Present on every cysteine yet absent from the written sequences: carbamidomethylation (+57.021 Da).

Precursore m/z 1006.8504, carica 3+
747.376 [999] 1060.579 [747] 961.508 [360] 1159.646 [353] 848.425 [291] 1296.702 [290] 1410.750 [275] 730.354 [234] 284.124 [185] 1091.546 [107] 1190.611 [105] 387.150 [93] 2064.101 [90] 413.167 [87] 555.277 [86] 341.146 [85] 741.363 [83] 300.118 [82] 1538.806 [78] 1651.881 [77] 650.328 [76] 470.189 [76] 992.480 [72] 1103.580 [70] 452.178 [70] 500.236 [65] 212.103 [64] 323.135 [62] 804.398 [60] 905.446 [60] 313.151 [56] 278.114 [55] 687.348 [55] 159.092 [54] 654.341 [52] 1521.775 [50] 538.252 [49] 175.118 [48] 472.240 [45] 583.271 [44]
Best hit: GPGEEIWVSPSDILQNHVVLTPPYTNR - 0.99
Elemental formula: C136H208N36O42
Theoretical neutral mass: 3017.5247 Da
Share of listed intensity explained: 86%
Backbone bonds with an ion: 16 of 26
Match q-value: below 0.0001
Observed mass: 3017.529 Da
Residues whose order the peaks leave open: G1-G3, W7-S9, P10-I13, P23-N26
Annotated peaks: imm. W 159.092; y1 175.118; b3 212.103; internal-PGE 284.124; internal-PSD 300.118; a4 313.151; b4-H2O 323.135; b4 341.146; internal-SPSD 387.150; internal-PGEE 413.167; b5-H2O 452.178; b5 470.189; a6 555.277; b6 583.271; y5 650.328; internal-PSDILQ 654.341; y6-NH3 730.354; y6 747.376; y7 848.425; y8 961.508; y9 1060.579; y10 1159.646; y11 1296.702; y12 1410.750; y13-NH3 1521.775; y13 1538.806; y14 1651.881; y18 2064.101

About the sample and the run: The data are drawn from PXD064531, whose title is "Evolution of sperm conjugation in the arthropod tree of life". Sample conditions: organism: Cuerna striata; material: spermatostyles (pooled from several males); extract: SDS-PAGE gel slice, in-gel tryptic digest; fraction: gel slice 2. Digestion was done with trypsin. Tandem mass spectra were obtained on Orbitrap Fusion Lumos.